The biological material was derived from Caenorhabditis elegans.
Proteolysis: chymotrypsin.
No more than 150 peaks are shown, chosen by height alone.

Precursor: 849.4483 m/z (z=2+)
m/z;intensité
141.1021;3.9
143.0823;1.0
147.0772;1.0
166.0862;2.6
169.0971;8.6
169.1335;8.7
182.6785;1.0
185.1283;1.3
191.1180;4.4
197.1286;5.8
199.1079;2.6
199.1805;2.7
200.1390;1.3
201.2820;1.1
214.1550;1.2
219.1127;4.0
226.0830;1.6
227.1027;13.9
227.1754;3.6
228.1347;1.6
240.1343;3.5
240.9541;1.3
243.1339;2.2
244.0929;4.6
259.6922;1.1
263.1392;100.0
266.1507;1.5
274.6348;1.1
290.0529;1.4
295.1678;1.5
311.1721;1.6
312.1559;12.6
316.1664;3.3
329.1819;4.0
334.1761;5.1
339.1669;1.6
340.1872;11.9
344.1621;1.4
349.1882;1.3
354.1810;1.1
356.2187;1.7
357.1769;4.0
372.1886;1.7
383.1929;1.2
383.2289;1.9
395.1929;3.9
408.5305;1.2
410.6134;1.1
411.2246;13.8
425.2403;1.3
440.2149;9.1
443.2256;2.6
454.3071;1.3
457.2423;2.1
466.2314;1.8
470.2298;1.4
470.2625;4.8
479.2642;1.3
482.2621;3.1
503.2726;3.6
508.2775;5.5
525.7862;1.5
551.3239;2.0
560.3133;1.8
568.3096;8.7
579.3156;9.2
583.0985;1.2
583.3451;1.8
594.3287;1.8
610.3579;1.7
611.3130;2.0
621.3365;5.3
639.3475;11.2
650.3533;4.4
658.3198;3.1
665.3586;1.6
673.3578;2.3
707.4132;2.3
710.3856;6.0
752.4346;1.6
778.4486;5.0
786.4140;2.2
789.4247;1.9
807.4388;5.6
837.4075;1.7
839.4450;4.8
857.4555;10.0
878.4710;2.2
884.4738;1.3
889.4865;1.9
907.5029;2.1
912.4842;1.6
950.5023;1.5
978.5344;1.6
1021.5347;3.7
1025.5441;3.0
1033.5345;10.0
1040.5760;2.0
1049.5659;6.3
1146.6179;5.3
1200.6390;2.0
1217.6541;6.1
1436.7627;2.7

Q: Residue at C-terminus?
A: F, that is, phenylalanine.

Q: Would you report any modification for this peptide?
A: No, there is none to report.

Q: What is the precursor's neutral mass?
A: The calculation (m/z − 1.00728) × 2 returns 1696.882 Da.

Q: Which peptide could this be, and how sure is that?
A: FAPVDQKAPAPELAPF
Conf.: very strong, 99%

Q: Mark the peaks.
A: 166.0862 y(1) | 263.1392 y(2) | 334.1761 y(3) | 673.3578 y(6) | 912.4842 y(9) | 1040.5760 y(10) | 219.1127 b(2) | 316.1664 b(3) | 658.3198 b(6) | 786.4140 b(7) | 857.4555 b(8) | 1025.5441 b(10) | 839.4450 b(8)-H2O | 191.1180 a(2) | 240.1343 int. APA | 266.1507 int. PAP | 312.1559 int. PVD | 340.1872 int. PEL | 372.1886 int. DQK | 383.1929 int. APVD | 395.1929 int. PAPE | 411.2246 int. APEL | 440.2149 int. PVDQ | 443.2256 int. DQKA | 508.2775 int. PAPEL | 568.3096 int. PVDQK | 579.3156 int. PAPELA | 639.3475 int. PVDQKA

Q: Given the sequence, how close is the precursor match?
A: By calculation the m/z is 849.4485, which means an error of -0.2 ppm.

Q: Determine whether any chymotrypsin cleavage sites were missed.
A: 2 in total, after F1 and L13.

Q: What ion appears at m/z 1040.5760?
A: m/z 1040.5760 corresponds to y(10), i.e. the last 10 residues (KAPAPELAPF), charge 1+.